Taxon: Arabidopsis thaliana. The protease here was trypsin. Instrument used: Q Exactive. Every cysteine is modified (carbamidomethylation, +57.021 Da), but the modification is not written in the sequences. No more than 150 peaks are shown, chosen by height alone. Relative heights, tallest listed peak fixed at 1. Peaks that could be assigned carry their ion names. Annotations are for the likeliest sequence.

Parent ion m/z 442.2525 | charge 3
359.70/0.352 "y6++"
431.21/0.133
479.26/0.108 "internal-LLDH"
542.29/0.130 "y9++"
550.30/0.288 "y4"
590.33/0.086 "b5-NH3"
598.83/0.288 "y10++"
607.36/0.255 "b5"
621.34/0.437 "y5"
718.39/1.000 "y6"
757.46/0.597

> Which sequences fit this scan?
  KLLDHPAFDLR (prob. 0.99)

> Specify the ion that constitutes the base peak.
The ion observed at m/z 718.39 is y6. It represents the last 6 residues (PAFDLR), charge 1+.

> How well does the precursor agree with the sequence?
Expected m/z 442.2506; deviation +4.3 ppm.

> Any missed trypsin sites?
The chain stayed uncut after K1, which makes 1.

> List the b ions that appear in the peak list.
b5.